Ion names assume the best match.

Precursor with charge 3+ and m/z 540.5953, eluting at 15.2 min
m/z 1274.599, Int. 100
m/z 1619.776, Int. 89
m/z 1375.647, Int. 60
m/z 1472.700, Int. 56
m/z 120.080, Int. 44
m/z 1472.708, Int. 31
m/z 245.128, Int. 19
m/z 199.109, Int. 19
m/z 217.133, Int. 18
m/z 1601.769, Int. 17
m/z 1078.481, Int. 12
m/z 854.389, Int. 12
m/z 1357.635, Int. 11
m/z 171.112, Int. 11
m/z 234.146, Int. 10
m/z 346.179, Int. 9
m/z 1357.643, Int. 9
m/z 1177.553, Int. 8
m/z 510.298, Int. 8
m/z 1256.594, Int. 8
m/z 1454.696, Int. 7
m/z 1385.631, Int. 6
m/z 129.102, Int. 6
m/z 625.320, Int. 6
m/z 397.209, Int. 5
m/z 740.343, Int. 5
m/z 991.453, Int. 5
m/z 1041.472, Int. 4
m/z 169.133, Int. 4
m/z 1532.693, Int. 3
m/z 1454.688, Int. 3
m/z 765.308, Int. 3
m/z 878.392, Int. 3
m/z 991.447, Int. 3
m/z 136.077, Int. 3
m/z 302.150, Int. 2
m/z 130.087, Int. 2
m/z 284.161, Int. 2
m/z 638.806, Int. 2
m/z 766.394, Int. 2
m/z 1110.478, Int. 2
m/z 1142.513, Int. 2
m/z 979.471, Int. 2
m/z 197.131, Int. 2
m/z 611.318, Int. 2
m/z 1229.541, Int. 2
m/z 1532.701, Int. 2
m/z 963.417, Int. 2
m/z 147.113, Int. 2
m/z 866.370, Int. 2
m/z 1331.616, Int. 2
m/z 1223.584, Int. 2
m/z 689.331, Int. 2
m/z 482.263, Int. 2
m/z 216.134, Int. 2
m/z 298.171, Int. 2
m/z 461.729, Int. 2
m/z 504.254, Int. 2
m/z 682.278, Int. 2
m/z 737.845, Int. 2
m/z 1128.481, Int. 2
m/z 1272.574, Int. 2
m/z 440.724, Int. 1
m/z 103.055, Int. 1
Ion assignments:
* 120.080 = Imm-F
* 129.102 = y1-H2O
* 130.087 = y1-NH3
* 136.077 = Imm-Y
* 147.113 = y1
* 169.133 = internal-PV-CO
* 197.131 = internal-PV
* 199.109 = y3 2+
* 216.134 = y2-H2O
* 217.133 = a2
* 234.146 = y2
* 245.128 = b2
* 284.161 = internal-PVS
* 346.179 = b3
* 397.209 = y3
* 440.724 = b8 2+
* 482.263 = internal-PTPVS
* 510.298 = y4
* 611.318 = b6-H2O
* 625.320 = y5
* 740.343 = y6
* 766.394 = b7
* 854.389 = y7
* 991.447 = y8
* 1078.481 = y9
* 1110.478 = b10
* 1177.553 = y10
* 1223.584 = b11
* 1256.594 = y11-H2O
* 1274.599 = y11
* 1357.635 = y12-H2O
* 1375.647 = y12
* 1454.688 = y13-H2O
* 1472.700 = y13
* 1619.776 = prec
Best hit: FPTPVSHNDDLYSK
Conf.: 99%
Alternatives: none found
PTMs: none
Chemical formula: C73H106N18O24
Explained intensity: 81%
Bonds covered: 13 of 13
Observed mass: 1618.764 Da

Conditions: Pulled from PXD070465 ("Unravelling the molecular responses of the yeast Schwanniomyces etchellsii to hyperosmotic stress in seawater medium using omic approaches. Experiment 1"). Recorded for this sample: organism: Schwanniomyces etchellsii; strain: CECT 11406; material: yeast cells. The digestion used trypsin. Recorded on TripleTOF 6600+.